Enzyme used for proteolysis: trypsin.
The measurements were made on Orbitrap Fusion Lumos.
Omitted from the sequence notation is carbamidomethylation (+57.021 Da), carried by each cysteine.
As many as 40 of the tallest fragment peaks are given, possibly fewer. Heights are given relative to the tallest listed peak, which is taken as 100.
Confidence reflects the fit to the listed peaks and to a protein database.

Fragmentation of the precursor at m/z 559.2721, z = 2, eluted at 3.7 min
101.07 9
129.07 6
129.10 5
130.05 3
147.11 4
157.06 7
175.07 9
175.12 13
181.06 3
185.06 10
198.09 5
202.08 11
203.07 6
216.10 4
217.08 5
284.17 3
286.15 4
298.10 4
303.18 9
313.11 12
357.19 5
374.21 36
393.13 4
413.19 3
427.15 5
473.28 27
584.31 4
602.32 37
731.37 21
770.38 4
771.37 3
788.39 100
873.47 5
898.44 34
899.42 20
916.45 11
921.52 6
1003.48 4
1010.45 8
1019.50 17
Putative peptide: DEDGKTPLDK
Conf.: 60%
Competing matches: EAQVDAEAQR with an M+1 precursor - 20%
More than one sequence is compatible with the scan.
Observed mass: 1116.530 Da
Identified fragments under the best match:
* 129.10 = y1-H2O
* 217.08 = a2
* 873.47 = y8
* 147.11 = y1